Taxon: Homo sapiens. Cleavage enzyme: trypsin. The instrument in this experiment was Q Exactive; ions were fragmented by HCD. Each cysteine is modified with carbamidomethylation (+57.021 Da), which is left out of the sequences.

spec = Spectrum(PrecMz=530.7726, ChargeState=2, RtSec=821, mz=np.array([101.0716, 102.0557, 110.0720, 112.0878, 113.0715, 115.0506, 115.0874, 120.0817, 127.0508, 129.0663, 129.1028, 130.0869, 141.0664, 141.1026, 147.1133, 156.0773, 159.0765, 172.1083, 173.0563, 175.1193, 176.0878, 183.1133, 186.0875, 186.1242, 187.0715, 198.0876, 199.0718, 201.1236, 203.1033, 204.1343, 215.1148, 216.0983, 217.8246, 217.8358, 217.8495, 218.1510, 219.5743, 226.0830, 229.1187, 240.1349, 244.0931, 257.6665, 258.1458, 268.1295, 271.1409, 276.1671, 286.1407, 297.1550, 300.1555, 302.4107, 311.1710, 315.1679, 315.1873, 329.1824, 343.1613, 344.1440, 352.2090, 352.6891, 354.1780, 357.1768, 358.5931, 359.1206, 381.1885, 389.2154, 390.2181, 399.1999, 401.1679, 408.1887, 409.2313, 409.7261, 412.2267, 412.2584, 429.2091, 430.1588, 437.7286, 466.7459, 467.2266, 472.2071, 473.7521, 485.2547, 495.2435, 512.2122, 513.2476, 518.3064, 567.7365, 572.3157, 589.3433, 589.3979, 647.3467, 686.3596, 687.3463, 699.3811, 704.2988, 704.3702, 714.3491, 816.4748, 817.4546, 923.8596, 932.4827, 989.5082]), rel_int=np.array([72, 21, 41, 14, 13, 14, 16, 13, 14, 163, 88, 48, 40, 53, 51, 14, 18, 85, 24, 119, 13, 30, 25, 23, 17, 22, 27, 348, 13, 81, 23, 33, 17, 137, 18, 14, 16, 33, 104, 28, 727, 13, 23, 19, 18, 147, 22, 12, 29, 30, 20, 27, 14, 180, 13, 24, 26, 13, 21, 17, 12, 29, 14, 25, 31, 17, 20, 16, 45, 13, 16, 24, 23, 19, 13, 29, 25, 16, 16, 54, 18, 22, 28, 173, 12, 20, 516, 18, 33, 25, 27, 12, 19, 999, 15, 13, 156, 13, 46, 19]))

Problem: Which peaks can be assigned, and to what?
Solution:
175.12: y1
276.17: y2
518.31: y3
589.34: y4
704.37: y5
352.69: y5++
817.45: y6
409.23: y6++
932.48: y7
466.75: y7++
989.51: y8
129.07: b2
244.09: b3
357.18: b4
472.21: b5
572.32: y4-NH3
686.36: y5-H2O
687.35: y5-NH3
226.08: b3-H2O
101.07: a2
216.10: a3
329.18: a4
159.08: DA-CO internal
173.06: GD internal
187.07: DA internal
201.12: DI-CO internal
229.12: DI internal
286.14: GDI internal
300.16: IDA internal
344.14: DID internal
401.17: GDID internal
429.21: DAK[GG] internal
112.09: imm. R-NH3

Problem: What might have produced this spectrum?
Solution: AGDIDAK[GG]TR
ID confidence: near certain

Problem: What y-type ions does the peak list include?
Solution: y1, y2, y3, y4, y5, y6, y7 and y8.

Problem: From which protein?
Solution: Neurochondrin (NCDN, Q9UBB6), residues 65 to 73.

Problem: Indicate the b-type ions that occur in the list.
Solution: b2, b3, b4 and b5.